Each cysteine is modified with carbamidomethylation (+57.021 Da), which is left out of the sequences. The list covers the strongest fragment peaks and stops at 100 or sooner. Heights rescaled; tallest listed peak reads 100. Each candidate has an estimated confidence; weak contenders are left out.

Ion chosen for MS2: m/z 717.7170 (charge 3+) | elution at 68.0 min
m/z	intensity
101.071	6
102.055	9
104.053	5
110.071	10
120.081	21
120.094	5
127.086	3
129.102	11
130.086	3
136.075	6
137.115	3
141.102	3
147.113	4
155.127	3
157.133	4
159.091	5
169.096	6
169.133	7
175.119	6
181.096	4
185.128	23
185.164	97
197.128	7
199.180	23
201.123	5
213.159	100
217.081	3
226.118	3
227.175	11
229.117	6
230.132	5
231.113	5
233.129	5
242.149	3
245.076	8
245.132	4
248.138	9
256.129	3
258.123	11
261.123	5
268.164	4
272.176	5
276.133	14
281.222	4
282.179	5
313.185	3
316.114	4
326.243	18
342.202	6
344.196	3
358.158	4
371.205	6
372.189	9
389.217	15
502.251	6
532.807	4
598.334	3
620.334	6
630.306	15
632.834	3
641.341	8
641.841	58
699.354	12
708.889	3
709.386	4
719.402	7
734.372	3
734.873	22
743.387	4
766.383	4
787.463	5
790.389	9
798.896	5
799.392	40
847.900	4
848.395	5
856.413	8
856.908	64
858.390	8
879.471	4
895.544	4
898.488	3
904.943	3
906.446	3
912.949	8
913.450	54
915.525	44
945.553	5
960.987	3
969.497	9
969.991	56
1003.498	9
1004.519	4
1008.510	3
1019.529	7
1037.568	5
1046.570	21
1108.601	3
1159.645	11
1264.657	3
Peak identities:
ion	m/z
y1	185.13
y10^2	532.81
y12^2	641.84
y13^2	699.35
y14^2	734.87
y15^2	799.39
y16^2	856.91
y17^2	913.45
y18^2	969.99
y19^2	1019.53
b2	213.16
b3	326.24
y9-H2O	945.55
y12-H2O	1264.66
y12-H2O^2	632.83
y15-H2O^2	790.39
y16-H2O^2	847.90
y16-NH3^2	848.40
y17-NH3^2	904.94
y18-H2O^2	960.99
a2	185.16
IL-CO internal	199.18
LD-CO internal	201.12
DE-CO internal	217.08
IL internal	227.18
LD internal	229.12
DE internal	245.08
DEA internal	316.11
ILD internal	342.20
LDE internal	358.16
immonium Q	101.07
immonium E	102.06
immonium M	104.05
Match: IVILDEADSMTSAAQAALR[Label:13C(6)15N(4)]R[Label:13C(6)15N(4)] [secure, 99%]
PTMs: a heavy SILAC label on R19 and a heavy SILAC label on R20 | Molecular formula: C77[13C]12H155N19[15N]8O31S | Monoisotopic mass: 2150.1268 Da | Precursor error: +1.1 ppm | Backbone bonds with an ion: 10 of 19 | Order taken from the database: S9-M10, T11-R19

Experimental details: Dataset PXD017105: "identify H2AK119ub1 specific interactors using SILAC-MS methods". Sample species: Homo sapiens. Conditions of this sample: strain: HEK293T; material: nuclear extract pull-down; extract: mononucleosome pull-down, in-gel digest; bait: H2AK119ub1 mononucleosome and unmodified H2A mononucleosome mixed. Proteins were cut into peptides with trypsin. Instrument: Q Exactive, HCD.